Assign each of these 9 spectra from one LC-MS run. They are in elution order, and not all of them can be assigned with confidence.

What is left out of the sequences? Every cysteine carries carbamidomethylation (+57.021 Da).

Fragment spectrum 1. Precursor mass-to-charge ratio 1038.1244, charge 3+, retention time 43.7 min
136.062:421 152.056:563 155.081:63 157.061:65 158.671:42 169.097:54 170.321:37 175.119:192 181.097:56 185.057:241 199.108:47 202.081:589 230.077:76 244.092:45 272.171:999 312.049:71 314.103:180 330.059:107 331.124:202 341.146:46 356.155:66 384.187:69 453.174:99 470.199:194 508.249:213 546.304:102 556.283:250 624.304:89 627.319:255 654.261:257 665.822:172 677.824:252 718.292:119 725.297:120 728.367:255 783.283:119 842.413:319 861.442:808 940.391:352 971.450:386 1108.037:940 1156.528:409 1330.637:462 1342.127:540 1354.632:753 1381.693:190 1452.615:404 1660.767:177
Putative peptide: SNEPSGNNPPTHLSLDPTNAENTASQS[Phospho]PR
Certainty: more likely than not
Runners-up: SNEPSGNNPPTHLSLDPTNAENTAS[Phospho]QSPR - less likely
Too few site-determining ions to place the modification firmly.
From protein: Death domain-associated protein 6 (DAXX, Q9UER7)
Fragment ions, taking the likeliest candidate:
ion	m/z
y1	175.12
int PT-H2O	181.10
b2-NH3	185.06
int PT	199.11
b2	202.08
int NE	244.09
y2	272.17
b3-NH3	314.10
b3	331.12
int NEP	341.15
int PSGN	356.16
int PTNA	384.19
int PSGNN	470.20
int PPTHL	546.30
y5-H3PO4	556.28
y6-H3PO4	627.32
y5	654.26
y13-H3PO4 2+	677.82
y13-NH3 2+	718.29
y6	725.30
y7-H3PO4	728.37
b8-NH3	783.28
y8-H3PO4	842.41
y8	940.39
y9-H3PO4	971.45
y21-H3PO4 2+	1108.04
y11-H3PO4	1156.53
y13-H3PO4	1354.63
y13	1452.62
b16	1660.77

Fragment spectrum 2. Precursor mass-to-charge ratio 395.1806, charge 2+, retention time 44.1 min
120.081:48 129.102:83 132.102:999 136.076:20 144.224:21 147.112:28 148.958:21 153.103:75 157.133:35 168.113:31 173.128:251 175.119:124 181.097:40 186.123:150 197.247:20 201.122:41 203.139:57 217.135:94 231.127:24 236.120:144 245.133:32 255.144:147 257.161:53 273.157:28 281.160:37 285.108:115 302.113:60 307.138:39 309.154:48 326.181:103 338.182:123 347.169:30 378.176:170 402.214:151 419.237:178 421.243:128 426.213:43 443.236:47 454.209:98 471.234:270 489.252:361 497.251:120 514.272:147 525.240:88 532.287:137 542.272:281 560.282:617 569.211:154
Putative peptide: KGS[Phospho]FSAL
Certainty: more likely than not
Runners-up: KGSFS[Phospho]AL - less likely
Too few site-determining ions to place the modification firmly.
From protein: Cullin-4A (CUL4A, Q13619)
Fragment ions, taking the likeliest candidate:
ion	m/z
F immonium	120.08
y1	132.10
b2-H2O	168.11
b2	186.12
y2	203.14
b3-H3PO4	255.14
b5-H2O 2+	285.11
b4-H3PO4	402.21
y4-H2O	419.24
b5-H3PO4	489.25
b6-H3PO4	560.28
b5-H2O	569.21

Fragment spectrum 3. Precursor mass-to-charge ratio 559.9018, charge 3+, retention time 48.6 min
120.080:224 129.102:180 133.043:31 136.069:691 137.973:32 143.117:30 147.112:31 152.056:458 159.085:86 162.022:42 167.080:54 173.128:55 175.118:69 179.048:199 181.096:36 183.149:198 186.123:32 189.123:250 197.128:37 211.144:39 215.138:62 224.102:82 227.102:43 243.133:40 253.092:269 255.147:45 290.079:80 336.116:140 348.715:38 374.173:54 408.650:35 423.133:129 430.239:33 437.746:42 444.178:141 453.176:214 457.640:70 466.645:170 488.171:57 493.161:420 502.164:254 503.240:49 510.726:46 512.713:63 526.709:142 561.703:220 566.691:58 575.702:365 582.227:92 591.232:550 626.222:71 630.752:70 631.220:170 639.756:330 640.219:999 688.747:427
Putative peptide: HDS[Phospho]SGSGHSAFEPLVA
Certainty: about even
Runners-up: HDSS[Phospho]GSGHSAFEPLVA - less likely; HDSSGS[Phospho]GHSAFEPLVA - less likely; HDSSGSGHS[Phospho]AFEPLVA - less likely
Too few site-determining ions to place the modification firmly.
Fragment ions, taking the likeliest candidate:
ion	m/z
F immonium	120.08
int PL-CO	183.15
y2	189.12
int PL	211.14
int EP	227.10
b2	253.09
int FEP	374.17
b8 2+	423.13
b10-H3PO4 2+	453.18
b9-H2O 2+	457.64
b9 2+	466.65
b10-H2O 2+	493.16
b10 2+	502.16
b11-H3PO4 2+	526.71
b11-H2O 2+	566.69
b11 2+	575.70
b12-H3PO4 2+	591.23
b12-H2O 2+	631.22
b13-H3PO4 2+	639.76
b12 2+	640.22
b13 2+	688.75

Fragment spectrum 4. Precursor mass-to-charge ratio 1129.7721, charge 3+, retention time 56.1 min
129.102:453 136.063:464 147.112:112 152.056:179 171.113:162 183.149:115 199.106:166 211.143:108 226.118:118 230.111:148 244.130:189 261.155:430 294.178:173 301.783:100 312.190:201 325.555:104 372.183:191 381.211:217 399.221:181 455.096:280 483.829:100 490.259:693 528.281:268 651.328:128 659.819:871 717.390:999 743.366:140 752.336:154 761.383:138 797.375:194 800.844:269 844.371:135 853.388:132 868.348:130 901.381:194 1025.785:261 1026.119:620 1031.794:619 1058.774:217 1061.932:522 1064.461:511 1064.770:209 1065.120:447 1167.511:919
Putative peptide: TPLSFTNPLHS[Phospho]DDS[Phospho]DS[Phospho]DERNSDGAVTQNK
Certainty: about even
Runners-up: TPLSFTNPLHS[Phospho]DDS[Phospho]DSDERNS[Phospho]DGAVTQNK - less likely; TPLSFTNPLHS[Phospho]DDSDS[Phospho]DERNS[Phospho]DGAVTQNK - less likely; TPLSFTNPLHSDDS[Phospho]DS[Phospho]DERNS[Phospho]DGAVTQNK - less likely
Too few site-determining ions to place the modification firmly.
Fragment ions, taking the likeliest candidate:
ion	m/z
y1-H2O	129.10
y1	147.11
a2	171.11
int PL-CO	183.15
b2	199.11
int PL	211.14
int TQ	230.11
y2-NH3	244.13
y2	261.16
b3-H2O	294.18
b3	312.19
y3-NH3	372.18
b4-H2O	381.21
b4	399.22
y4	490.26
b5-H2O	528.28
y12 2+	659.82
y7	717.39
b7-H2O	743.37
b7	761.38
y14 2+	800.84

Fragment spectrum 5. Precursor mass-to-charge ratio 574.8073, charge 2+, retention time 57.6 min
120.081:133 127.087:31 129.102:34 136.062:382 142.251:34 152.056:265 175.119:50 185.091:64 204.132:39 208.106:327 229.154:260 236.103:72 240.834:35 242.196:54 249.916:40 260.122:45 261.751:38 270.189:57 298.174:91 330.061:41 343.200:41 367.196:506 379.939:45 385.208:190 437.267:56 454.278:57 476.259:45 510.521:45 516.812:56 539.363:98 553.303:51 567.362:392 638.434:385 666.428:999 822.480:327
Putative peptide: RIPSIVSS[Phospho]PL
Certainty: almost certain
Runners-up: none found
From protein: Nuclear pore complex protein Nup153 (NUP153, P49790) | Termini: one end was not made by the enzyme
Fragment ions:
ion	m/z
int PS	185.09
y2	229.15
a2	242.20
b2	270.19
y3-H3PO4	298.17
y4-H3PO4	385.21
b4	454.28
a5	539.36
b5	567.36
a6	638.43
b6	666.43
b8-H3PO4	822.48

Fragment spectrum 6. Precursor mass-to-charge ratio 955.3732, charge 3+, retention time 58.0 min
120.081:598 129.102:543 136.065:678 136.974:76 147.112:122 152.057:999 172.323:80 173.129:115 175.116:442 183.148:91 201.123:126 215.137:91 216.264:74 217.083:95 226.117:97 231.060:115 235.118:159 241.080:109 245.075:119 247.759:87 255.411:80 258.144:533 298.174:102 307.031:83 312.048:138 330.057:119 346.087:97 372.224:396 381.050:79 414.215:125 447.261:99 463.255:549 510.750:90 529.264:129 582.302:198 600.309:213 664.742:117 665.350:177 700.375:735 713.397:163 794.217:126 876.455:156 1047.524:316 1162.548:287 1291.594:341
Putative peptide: KSGVSS[Phospho]DNEDDDDEEDGNYLHPSLF
Certainty: about even
Runners-up: KSGVS[Phospho]SDNEDDDDEEDGNYLHPSLF - about even
Too few site-determining ions to place the modification firmly.
From protein: Splicing factor, suppressor of white-apricot homolog (SFSWAP, Q12872)
Fragment ions, taking the likeliest candidate:
ion	m/z
F immonium	120.08
int PSL	298.17
int DDD	346.09
b4	372.22
int YLH	414.22
y4	463.26
y5-H2O	582.30
y5	600.31
y6	713.40
y7	876.46
y9	1047.52
y10	1162.55
y11	1291.59

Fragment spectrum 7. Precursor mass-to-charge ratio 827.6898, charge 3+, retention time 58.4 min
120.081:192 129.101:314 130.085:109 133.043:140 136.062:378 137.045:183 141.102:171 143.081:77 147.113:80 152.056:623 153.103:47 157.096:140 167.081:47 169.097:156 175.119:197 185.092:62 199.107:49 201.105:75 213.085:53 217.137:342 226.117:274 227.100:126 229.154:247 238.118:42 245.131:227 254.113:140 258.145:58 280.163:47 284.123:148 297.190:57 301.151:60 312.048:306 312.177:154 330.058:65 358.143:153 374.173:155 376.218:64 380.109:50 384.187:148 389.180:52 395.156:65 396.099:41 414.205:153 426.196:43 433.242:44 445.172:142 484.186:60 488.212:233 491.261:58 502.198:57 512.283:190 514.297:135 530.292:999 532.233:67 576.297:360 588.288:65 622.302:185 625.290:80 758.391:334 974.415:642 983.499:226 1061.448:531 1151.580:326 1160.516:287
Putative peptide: MLEPEGMSPMEPAGVS[Phospho]PMPGTQK
Certainty: highly likely
Runners-up: none found
From protein: Condensin-2 complex subunit H2 (NCAPH2, Q6IBW4) | Termini: one end was not made by the enzyme
Fragment ions:
ion	m/z
y1-H2O	129.10
y1-NH3	130.09
y1	147.11
a2	217.14
int PAG	226.12
b2	245.13
y2-NH3	258.15
int PEG	284.12
int PME	358.14
b3	374.17
y3	376.22
int PGTQ	384.19
int S[Phospho]PM	396.10
y8-H3PO4 2+	414.21
y4	433.24
int SPME	445.17
int PEGMS	502.20
y5-H2O	512.28
y5	530.29
y10-H2O 2+	532.23
y12-H3PO4 2+	576.30
y12 2+	625.29
y7	758.39
y10-H3PO4	983.50
y12-H3PO4	1151.58

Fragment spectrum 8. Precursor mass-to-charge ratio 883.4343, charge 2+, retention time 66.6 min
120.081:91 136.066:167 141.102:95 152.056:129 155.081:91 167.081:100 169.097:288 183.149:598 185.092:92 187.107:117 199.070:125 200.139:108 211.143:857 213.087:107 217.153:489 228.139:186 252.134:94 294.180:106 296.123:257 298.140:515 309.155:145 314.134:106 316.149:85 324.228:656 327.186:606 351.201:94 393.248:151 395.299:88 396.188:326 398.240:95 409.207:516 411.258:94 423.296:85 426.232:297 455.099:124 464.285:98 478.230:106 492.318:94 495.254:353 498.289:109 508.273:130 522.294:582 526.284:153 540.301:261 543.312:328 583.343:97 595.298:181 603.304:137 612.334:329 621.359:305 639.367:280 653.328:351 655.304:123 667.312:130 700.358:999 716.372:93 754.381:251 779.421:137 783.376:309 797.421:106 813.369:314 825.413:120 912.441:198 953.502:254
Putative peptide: VSEPLLSATSAS[Phospho]PTQVV
Certainty: more likely than not
Runners-up: none found
Fragment ions:
ion	m/z
b2-H2O	169.10
b2	187.11
y2	217.15
int SEP-H2O	296.12
b3-H2O	298.14
int SEP	314.13
b3	316.15
int PLL	324.23
int PLLS	411.26
int PTQV	426.23
a5	498.29
b5-H2O	508.27
b5	526.28
y5	543.31
int PLLSAT	583.34
y6-H3PO4	612.33
b6-H2O	621.36
b6	639.37
b8-H2O	779.42

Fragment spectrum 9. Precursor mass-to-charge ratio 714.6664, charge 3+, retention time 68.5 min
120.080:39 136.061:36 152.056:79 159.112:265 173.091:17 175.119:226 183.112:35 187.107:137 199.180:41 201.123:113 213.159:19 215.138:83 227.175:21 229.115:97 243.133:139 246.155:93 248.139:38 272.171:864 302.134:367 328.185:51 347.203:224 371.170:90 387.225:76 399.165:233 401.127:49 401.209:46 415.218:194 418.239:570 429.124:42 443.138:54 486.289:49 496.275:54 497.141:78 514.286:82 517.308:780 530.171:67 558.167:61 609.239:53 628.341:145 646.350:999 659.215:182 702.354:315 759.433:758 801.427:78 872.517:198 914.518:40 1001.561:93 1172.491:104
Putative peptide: SVDLVTDS[Phospho]DEEILEVATAR
Certainty: more likely than not
Runners-up: SVDLVT[Phospho]DSDEEILEVATAR - less likely
Too few site-determining ions to place the modification firmly.
From protein: NFATC2-interacting protein (NFATC2IP, Q8NCF5)
Fragment ions, taking the likeliest candidate:
ion	m/z
a2	159.11
int AT	173.09
y1	175.12
int VT-H2O	183.11
b2	187.11
int IL-CO	199.18
int VT	201.12
int LV	213.16
int EI-CO	215.14
int IL	227.18
int EI	243.13
y2	246.16
b3	302.13
int VDL	328.19
y3	347.20
a4	387.23
y4-NH3	401.21
b4	415.22
y4	418.24
a5	486.29
b5-H2O	496.28
b5	514.29
y5	517.31
y6-H2O	628.34
y6	646.35
y7	759.43
y8	872.52
y9	1001.56
b11-H3PO4	1172.49

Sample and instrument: This sample is of Homo sapiens origin. Sample conditions: material: cancer cell line. Protease used: trypsin. The spectra were recorded on Q Exactive Plus.